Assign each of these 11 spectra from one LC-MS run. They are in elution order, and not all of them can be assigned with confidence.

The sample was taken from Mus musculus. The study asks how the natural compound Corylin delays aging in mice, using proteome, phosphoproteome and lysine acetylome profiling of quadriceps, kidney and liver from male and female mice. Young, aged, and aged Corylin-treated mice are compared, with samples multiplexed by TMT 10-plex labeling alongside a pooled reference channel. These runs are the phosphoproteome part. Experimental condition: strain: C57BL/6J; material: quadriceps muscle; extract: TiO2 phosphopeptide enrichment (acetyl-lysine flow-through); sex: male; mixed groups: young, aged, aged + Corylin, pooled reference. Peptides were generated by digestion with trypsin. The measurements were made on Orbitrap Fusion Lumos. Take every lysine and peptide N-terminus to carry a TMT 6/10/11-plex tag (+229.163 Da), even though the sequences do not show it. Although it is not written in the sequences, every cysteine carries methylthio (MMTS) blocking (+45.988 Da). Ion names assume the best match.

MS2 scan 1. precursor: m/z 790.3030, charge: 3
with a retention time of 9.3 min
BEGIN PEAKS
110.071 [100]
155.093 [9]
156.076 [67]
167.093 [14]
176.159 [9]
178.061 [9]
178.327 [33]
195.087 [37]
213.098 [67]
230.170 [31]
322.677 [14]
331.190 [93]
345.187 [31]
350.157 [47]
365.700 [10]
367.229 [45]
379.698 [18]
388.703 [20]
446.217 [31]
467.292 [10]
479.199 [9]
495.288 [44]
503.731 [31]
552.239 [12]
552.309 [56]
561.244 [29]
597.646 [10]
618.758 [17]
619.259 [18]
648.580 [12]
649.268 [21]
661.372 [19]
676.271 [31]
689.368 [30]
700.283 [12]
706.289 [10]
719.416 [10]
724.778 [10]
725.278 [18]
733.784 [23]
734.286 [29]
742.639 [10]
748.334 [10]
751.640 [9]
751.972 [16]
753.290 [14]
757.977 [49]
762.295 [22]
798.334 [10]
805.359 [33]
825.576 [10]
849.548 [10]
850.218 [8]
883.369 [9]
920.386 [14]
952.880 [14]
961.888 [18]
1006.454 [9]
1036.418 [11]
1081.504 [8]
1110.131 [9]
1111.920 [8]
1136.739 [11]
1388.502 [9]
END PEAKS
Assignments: 156.076 is y1 +H; 213.098 is y2 +G; 350.157 is y3 +H; 479.199 is y4 +E; 367.229 is b1 +H; 495.288 is b2 +Q; 552.309 is b3 +G; 689.368 is b4 +H; 345.187 is b4^2; 388.703 is b5^2 +S; 446.217 is b6^2 +D; 1006.454 is b7 +D; 503.731 is b7^2; 561.244 is b8^2 +D; 618.758 is b9^2 +D; 676.271 is b10^2 +D; 733.784 is b11^2 +D; 762.295 is b12^2 +G; 195.087 is y2-18; 649.268 is y6-98; 748.334 is y7-98; 805.359 is y8-98; 920.386 is y9-98; 379.698 is b5-18^2; 552.239 is b8-18^2; 724.778 is b11-18^2; 753.290 is b12-18^2; 467.292 is a2; 661.372 is a4; 110.071 is Imm-H; 230.170 is whole tag; 619.259 is b9^2 M+1; 734.286 is b11^2 M+1
Candidates:
#1 HQGHSDDDDDDGVST(ph)EHGH (uncertain, 55%)
#2 HQGHSDDDDDDGVS(ph)TEHGH (uncertain, 45%)
Protein: Histidine-rich calcium-binding protein (Hrc, Q9WVE4)
Precursor neutral mass: 2367.887 Da

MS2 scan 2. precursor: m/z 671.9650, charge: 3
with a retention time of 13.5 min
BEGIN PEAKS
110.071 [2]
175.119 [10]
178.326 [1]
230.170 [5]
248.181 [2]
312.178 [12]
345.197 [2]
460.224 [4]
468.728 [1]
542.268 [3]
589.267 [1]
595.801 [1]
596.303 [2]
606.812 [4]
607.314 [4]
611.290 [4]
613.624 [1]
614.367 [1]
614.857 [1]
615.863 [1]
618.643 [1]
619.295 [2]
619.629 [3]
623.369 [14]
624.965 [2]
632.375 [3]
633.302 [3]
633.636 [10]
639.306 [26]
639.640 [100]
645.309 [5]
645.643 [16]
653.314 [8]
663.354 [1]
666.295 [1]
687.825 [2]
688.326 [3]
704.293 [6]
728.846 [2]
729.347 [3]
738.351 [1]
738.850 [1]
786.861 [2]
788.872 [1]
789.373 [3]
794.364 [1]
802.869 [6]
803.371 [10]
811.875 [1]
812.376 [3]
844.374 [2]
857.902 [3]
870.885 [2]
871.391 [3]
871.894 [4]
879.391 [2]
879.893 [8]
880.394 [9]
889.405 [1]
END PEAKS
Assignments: 175.119 is y1 +R; 312.178 is y2 +H; 542.268 is y4 +TE; 345.197 is b1 +D; 460.224 is b2 +D; 589.267 is b3 +E; 704.293 is b4 +D; 595.801 is b6^2 +KE; 653.314 is b7^2 +D; 611.290 is y5-98; 606.812 is y8-98^2; 728.846 is y10-98^2; 687.825 is b8-98^2; 738.351 is b9-98^2; 802.869 is b10-98^2; 871.391 is b11-98^2; 639.306 is prec-98^3; 666.295 is prec-17^3; 110.071 is Imm-H; 230.170 is whole tag; 596.303 is b6^2 M+1; 607.314 is y8-98^2 M+1; 688.326 is b8-98^2 M+1; 729.347 is y10-98^2 M+1; 738.850 is b9-98^2 M+1; 803.371 is b10-98^2 M+1; 871.894 is b11-98^2 M+1
Candidates:
#1 DDEDKEDS(ph)TEHR (secure, 98%)
Monoisotopic mass: 2012.8730 Da
Explained intensity: 38%
Protein: Histidine-rich calcium-binding protein (Hrc, Q9WVE4)
Precursor neutral mass: 2012.873 Da

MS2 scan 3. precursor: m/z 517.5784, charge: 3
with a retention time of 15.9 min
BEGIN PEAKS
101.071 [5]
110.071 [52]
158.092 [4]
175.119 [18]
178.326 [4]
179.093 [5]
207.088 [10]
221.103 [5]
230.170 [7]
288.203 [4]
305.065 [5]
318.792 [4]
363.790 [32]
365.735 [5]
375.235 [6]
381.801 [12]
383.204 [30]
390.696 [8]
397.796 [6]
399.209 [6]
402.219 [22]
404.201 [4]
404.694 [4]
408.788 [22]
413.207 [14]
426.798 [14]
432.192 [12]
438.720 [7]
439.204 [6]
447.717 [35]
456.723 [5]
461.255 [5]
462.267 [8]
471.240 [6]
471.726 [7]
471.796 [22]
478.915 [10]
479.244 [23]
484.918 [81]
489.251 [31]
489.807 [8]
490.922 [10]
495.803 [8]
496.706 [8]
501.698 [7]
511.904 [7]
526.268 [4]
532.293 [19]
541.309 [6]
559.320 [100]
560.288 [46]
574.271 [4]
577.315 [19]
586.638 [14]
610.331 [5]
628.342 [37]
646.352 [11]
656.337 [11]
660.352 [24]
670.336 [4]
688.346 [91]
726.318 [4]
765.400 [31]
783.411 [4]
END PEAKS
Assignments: 175.119 is y1 +R; 288.203 is y2 +L; 375.235 is y3 +S; 462.267 is y4 +S; 559.320 is y5 +P; 646.352 is y6 +S; 783.411 is y7 +H; 402.219 is b2 +GN(deam); 496.706 is b7^2; 158.092 is y1-17; 541.309 is y5-18; 628.342 is y6-18; 765.400 is y7-18; 383.204 is y7-18^2; 526.268 is y10-98^2; 471.240 is b3-98; 670.336 is b5-98; 404.201 is b6-98^2; 447.717 is b7-98^2; 484.918 is prec-98^3; 511.904 is prec-17^3; 101.071 is Imm-Q; 110.071 is Imm-H; 230.170 is whole tag
Candidates:
#1 GN(deam)S(ph)AQHSPSSLR (probable, 90%)
Monoisotopic mass: 1549.7089 Da
Explained intensity: 47%
Protein: Endonuclease/exonuclease/phosphatase family domain-containing protein 1 (Eepd1, Q3TGW2)
Precursor neutral mass: 1549.713 Da

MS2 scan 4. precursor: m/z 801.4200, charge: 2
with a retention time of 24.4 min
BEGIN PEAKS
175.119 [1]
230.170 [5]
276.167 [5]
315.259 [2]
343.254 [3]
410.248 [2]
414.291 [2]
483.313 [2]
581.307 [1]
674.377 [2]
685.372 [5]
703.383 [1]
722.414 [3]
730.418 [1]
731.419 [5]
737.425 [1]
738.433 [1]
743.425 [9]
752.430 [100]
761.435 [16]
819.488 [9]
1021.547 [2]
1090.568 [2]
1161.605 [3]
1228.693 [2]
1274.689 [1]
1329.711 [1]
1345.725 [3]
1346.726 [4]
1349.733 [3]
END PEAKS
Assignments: 175.119 is y1 +R; 343.254 is b1 +L; 414.291 is b2 +A; 703.383 is b5 +SSD; 1090.568 is y8-98; 1161.605 is y9-98; 581.307 is y9-98^2; 483.313 is b3-18; 685.372 is b5-18; 1228.693 is b8-18; 315.259 is a1; 752.430 is prec-98^2; 230.170 is whole tag
Candidates:
#1 LASSDKGQ(deam)T(ph)R (favoured, 70%)
Precursor neutral mass: 1600.825 Da

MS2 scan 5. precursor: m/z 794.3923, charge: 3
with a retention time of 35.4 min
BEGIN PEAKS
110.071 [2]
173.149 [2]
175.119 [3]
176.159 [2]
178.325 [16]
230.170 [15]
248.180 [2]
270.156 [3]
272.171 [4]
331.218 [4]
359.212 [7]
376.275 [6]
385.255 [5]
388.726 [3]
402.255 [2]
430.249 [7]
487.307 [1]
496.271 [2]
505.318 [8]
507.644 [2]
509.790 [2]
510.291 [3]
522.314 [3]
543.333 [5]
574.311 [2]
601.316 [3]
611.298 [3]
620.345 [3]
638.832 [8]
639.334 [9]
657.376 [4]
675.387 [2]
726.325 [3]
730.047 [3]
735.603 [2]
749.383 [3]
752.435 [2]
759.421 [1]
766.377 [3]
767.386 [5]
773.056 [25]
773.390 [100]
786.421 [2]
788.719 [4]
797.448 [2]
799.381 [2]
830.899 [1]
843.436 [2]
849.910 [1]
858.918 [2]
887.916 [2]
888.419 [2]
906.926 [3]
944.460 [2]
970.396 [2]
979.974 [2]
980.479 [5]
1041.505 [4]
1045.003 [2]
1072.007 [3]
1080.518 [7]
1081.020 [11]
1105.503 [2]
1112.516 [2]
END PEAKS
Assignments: 376.275 is y1 +K; 505.318 is y2 +E; 620.345 is y3 +D; 388.726 is y4^2 +R; 509.790 is y6^2 +LE; 574.311 is y7^2 +E; 638.832 is y8^2 +E; 359.212 is b1 +E; 430.249 is b2 +A; 543.333 is b3 +I; 657.376 is b4 +N; 786.421 is b5 +Q(deam); 843.436 is b6 +G; 1105.503 is b8 +M(ox)D; 487.307 is y2-18; 759.421 is y4-17; 1041.505 is b8-64; 331.218 is a1; 402.255 is a2; 773.056 is prec-64^3; 788.719 is prec-17^3; 230.170 is whole tag; 639.334 is y8^2 M+1
Candidates:
#1 EAINQ(deam)GM(ox)DEELERDEK (secure, 98%)
Monoisotopic mass: 2380.1470 Da
Explained intensity: 36%
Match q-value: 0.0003
Protein: Pyruvate dehydrogenase E1 component subunit beta, mitochondrial (Pdhb, Q9D051)
Precursor neutral mass: 2380.155 Da

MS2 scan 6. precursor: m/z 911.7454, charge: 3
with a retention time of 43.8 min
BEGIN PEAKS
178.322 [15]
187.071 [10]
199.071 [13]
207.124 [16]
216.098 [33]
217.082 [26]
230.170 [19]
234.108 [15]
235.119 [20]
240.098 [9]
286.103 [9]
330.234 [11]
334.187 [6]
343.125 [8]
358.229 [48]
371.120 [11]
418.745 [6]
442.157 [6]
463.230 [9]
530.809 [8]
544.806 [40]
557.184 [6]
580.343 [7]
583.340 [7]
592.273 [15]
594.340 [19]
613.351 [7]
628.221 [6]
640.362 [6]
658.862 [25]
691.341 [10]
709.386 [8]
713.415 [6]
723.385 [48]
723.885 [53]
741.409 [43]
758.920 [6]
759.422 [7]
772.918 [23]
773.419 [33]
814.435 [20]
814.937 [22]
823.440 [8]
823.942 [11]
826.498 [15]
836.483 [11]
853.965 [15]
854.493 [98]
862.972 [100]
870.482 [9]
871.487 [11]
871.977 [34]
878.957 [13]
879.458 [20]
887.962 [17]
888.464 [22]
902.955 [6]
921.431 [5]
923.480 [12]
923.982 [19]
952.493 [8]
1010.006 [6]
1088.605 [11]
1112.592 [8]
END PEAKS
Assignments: 234.108 is y2 +QS; 358.229 is b1 +Q; 583.340 is b3 +PQ; 640.362 is b4 +G; 741.409 is b5 +T; 854.493 is b6 +I; 1088.605 is b8 +PH; 544.806 is b8^2; 594.340 is b9^2 +V; 658.862 is b10^2 +E; 723.385 is b11^2 +E; 772.918 is b12^2 +V; 823.440 is b13^2 +T; 887.962 is b14^2 +E; 923.480 is b15^2 +A; 216.098 is y2-18; 217.082 is y2-17; 836.483 is b6-18; 814.435 is b13-18^2; 878.957 is b14-18^2; 330.234 is a1; 713.415 is a5; 826.498 is a6; 187.071 is int(EG); 207.124 is int(PH-28); 235.119 is int(PH); 334.187 is int(PHV); 463.230 is int(PHVE); 592.273 is int(PHVEE); 691.341 is int(PHVEEV); 230.170 is whole tag; 723.885 is b11^2 M+1; 773.419 is b12^2 M+1; 814.937 is b13-18^2 M+1; 823.942 is b13^2 M+1; 879.458 is b14-18^2 M+1; 888.464 is b14^2 M+1; 923.982 is b15^2 M+1
Candidates:
#1 QPQGTIPHVEEVTEAGDS(ph)EGEQS (probable, 95%)
Monoisotopic mass: 2732.2017 Da
Explained intensity: 71%
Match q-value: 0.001
Protein: Synemin (Synm, Q70IV5)
Precursor neutral mass: 2732.214 Da

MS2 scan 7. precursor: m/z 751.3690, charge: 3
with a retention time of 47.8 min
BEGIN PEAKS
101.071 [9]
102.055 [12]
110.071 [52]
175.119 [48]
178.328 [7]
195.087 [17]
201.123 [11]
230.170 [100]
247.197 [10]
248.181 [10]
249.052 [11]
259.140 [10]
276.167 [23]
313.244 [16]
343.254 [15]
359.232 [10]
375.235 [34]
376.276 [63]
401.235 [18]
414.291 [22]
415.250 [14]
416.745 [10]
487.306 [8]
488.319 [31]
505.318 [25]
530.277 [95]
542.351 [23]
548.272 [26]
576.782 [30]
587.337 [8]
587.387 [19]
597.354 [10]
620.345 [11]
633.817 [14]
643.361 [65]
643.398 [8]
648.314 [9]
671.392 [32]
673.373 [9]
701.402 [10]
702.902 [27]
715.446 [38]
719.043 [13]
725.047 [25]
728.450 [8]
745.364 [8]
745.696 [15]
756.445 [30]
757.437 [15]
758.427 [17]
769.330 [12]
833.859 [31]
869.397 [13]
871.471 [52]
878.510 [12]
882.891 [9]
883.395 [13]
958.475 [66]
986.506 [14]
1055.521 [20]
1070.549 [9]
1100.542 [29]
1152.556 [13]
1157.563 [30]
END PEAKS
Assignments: 175.119 is y1 +R; 276.167 is y2 +T; 375.235 is y3 +V; 488.319 is y4 +I; 587.387 is y5 +V; 715.446 is y6 +Q; 958.475 is y7 +Y(ph); 548.272 is y8^2 +H; 1152.556 is y9 +G; 576.782 is y9^2; 415.250 is b2 +GQ; 530.277 is b3 +D; 643.361 is b4 +L; 756.445 is b5 +I; 871.471 is b6 +D; 1100.542 is b8 +NN(deam); 1157.563 is b9 +G; 769.330 is b11^2 +HY(ph); 882.891 is b13^2 +QV; 259.140 is y2-17; 728.450 is a5; 745.364 is prec-18^3; 745.696 is prec-17^3; 195.087 is int(GH); 201.123 is int(VT); 101.071 is Imm-Q; 110.071 is Imm-H; 230.170 is whole tag; 883.395 is b13^2 M+1
Candidates:
#1 GQDLIDNN(deam)GHY(ph)QVIVTR (favoured, 65%)
#2 GQDLIDN(deam)NGHY(ph)QVIVTR (outside chance, 25%)
Protein: Titin (Ttn, A2ASS6)
Precursor neutral mass: 2251.085 Da

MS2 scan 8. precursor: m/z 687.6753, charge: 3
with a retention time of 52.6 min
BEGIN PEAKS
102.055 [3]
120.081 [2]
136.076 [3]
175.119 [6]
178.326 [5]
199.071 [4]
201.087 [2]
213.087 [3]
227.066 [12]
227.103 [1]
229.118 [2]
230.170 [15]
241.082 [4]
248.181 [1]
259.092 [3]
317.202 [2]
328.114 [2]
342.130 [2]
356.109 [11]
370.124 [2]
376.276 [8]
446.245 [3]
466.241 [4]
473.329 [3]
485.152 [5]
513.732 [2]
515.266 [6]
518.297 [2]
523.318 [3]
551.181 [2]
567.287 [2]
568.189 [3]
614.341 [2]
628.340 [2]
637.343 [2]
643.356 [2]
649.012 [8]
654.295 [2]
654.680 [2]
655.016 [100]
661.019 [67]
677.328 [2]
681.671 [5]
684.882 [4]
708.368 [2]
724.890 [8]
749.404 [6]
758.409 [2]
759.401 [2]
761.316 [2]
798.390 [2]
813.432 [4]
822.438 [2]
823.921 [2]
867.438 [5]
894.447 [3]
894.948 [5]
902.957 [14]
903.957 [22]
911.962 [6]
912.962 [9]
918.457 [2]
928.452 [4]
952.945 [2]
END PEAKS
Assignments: 175.119 is y1 +R; 466.241 is y3 +QY; 708.368 is y5 +LE; 928.452 is y7 +GY; 643.356 is y8^2 +K; 724.890 is y9^2 +Y; 567.287 is b5^2; 677.328 is b7^2 +GY; 798.390 is b9^2 +LE; 759.401 is y10-18^2; 823.921 is y11-18^2; 515.266 is b3-98; 518.297 is b5-98^2; 628.340 is b7-98^2; 684.882 is b8-98^2; 749.404 is b9-98^2; 813.432 is b10-98^2; 655.016 is prec-98^3; 681.671 is prec-18^3; 102.055 is Imm-E; 136.076 is Imm-Y; 230.170 is whole tag
Candidates:
#1 S(ph)Q(deam)SYKGYLEQYR (favoured, 65%)
Precursor neutral mass: 2060.004 Da

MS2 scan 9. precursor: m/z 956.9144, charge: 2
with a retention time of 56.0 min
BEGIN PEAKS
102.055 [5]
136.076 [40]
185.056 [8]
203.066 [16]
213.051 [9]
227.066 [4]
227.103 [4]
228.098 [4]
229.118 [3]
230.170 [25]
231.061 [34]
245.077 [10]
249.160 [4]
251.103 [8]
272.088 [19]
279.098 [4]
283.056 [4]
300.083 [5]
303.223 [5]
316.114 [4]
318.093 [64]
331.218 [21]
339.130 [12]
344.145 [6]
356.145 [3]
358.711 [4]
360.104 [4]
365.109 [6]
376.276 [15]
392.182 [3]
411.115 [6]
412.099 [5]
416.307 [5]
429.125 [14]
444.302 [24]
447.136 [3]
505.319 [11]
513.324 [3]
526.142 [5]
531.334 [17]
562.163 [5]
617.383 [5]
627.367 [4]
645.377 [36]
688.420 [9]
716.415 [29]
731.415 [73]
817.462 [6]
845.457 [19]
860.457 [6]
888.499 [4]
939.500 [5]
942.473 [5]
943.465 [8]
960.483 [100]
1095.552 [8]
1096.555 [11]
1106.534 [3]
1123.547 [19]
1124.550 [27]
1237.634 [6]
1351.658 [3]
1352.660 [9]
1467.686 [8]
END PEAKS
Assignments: 203.066 is y2 +S(-h2o)D; 318.093 is y3 +D; 447.136 is y4 +E; 562.163 is y5 +D; 331.218 is b1 +T; 444.302 is b2 +L; 531.334 is b3 +S; 645.377 is b4 +N; 716.415 is b5 +A; 845.457 is b6 +E; 960.483 is b7 +D; 1123.547 is b8 +Y; 1351.658 is b10 +LD; 185.056 is y2-18; 300.083 is y3-18; 429.125 is y4-18; 513.324 is b3-18; 627.367 is b4-18; 942.473 is b7-18; 943.465 is b7-17; 303.223 is a1; 416.307 is a2; 617.383 is a4; 688.420 is a5; 817.462 is a6; 1095.552 is a8; 227.066 is int(ED-18); 229.118 is int(LD); 231.061 is int(DD); 245.077 is int(ED); 251.103 is int(DY-28); 279.098 is int(DY); 316.114 is int(AED); 344.145 is int(LDD); 360.104 is int(DDE); 392.182 is int(DYL); 102.055 is Imm-E; 136.076 is Imm-Y; 230.170 is whole tag
Candidates:
#1 TLSNAEDYLDDEDS(-h2o)D (favoured, 75%)
#2 TLSNAEDYLDDEDSD(-h2o) (outside chance, 15%)
Protein: Osteoclast-stimulating factor 1 (Ostf1, Q62422)
Precursor neutral mass: 1911.814 Da

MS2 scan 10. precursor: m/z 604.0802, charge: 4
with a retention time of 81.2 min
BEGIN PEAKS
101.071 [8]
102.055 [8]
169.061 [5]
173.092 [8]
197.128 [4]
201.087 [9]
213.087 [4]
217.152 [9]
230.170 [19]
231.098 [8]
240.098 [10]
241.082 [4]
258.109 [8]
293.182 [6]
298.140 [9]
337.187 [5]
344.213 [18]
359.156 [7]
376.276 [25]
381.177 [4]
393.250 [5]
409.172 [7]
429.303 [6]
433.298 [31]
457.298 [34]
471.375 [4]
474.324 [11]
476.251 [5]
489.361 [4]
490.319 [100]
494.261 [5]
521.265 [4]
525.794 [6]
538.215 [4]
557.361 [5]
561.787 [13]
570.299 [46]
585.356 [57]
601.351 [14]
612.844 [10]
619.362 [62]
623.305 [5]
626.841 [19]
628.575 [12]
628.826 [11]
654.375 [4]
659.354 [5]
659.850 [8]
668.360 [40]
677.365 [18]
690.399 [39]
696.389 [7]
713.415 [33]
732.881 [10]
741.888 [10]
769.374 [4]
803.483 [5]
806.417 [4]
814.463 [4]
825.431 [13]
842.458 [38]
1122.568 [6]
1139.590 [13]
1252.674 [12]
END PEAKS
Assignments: 376.276 is y1 +K; 433.298 is y2 +G; 217.152 is y2^2; 490.319 is y3 +G; 619.362 is y4 +E; 690.399 is y5 +A; 803.483 is y6 +I; 344.213 is b1 +N; 457.298 is b2 +L; 585.356 is b3 +Q; 713.415 is b4 +Q; 842.458 is b5 +E; 1139.590 is b8 +IS(-h2o)D; 1252.674 is b9 +L; 601.351 is y4-18; 337.187 is y5-17^2; 696.389 is b4-17; 825.431 is b5-17; 1122.568 is b8-17; 429.303 is a2; 557.361 is a3; 814.463 is a5; 173.092 is int(AE-28); 201.087 is int(AE); 213.087 is int(TE-18); 231.098 is int(TE); 240.098 is int(QE-18); 258.109 is int(QE); 298.140 is int(IS(-h2o)D); 359.156 is int(TEQ); 101.071 is Imm-Q; 102.055 is Imm-E; 230.170 is whole tag
Candidates:
#1 NLQQEIS(-h2o)DLTEQIAEGGK (favoured, 70%)
#2 NLQQEISD(-h2o)LTEQIAEGGK (outside chance, 15%)
Precursor neutral mass: 2412.292 Da

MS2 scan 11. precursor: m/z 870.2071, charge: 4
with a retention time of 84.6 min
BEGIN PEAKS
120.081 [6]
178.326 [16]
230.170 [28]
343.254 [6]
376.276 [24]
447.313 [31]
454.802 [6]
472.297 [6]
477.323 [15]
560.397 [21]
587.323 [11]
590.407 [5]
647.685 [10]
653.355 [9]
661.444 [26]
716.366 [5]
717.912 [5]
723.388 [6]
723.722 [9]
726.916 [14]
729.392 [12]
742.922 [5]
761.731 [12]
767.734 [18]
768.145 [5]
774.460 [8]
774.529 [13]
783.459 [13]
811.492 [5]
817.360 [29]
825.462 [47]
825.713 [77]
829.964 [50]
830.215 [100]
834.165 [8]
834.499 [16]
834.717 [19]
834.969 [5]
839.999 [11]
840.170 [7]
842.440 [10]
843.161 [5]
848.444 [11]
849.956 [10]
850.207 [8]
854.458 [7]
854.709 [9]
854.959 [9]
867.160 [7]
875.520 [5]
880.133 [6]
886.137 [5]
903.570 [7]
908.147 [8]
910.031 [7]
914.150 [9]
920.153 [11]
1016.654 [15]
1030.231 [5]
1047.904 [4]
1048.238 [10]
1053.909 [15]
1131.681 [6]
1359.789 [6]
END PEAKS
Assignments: 376.276 is y1 +K; 447.313 is y2 +A; 560.397 is y3 +L; 661.444 is y4 +T; 774.529 is y5 +L; 903.570 is y6 +E; 1016.654 is y7 +L; 1131.681 is y8 +D; 1359.789 is y10 +ID; 768.145 is y14^3; 723.388 is y18^4; 343.254 is b1 +L; 472.297 is b2 +E; 587.323 is b3 +D; 716.366 is b4 +E; 230.170 is whole tag
Candidates:
#1 LEDECT(ph)ELKKDIDDLELTLAK at M+1 (secure, 99%)
Monoisotopic mass: 3475.8254 Da
Explained intensity: 24%
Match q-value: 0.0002
Protein: Myosin-7B (Myh7b, A2AQP0)
Precursor neutral mass: 3476.799 Da (M+1 peak)